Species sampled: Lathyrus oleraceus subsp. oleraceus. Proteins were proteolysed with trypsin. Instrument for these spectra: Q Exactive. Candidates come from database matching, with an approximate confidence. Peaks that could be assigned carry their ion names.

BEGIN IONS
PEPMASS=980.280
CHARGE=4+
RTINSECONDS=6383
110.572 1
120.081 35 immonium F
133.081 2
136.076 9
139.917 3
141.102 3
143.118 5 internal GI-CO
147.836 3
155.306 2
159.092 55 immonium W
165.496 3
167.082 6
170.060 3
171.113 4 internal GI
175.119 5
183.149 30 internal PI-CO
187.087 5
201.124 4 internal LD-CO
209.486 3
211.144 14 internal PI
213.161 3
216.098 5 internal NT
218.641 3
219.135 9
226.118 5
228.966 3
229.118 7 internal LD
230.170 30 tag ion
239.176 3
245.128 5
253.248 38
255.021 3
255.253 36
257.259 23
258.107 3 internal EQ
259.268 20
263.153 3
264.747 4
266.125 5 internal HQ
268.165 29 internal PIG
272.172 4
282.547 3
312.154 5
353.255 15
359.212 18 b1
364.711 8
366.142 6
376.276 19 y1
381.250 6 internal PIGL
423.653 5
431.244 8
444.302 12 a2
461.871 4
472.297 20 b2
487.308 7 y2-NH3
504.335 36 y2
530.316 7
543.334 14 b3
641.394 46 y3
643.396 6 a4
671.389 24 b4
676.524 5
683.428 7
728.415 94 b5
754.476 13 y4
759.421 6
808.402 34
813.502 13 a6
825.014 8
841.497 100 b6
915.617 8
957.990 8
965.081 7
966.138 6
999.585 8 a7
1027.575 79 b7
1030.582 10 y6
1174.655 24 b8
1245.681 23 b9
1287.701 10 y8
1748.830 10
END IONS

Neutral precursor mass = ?
The neutral mass is 3917.091 Da, from (m/z − 1.00728) × 4.

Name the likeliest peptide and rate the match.
[+229.1629]-EIAQGIWFAPIGLLDMFNTGGAVEQFEIHQK[+229.1629]
Confidence: 90%
Alternatives: none

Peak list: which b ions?
b1, b2, b3, b4, b5, b6, b7, b8 and b9.

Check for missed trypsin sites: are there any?
No site was missed.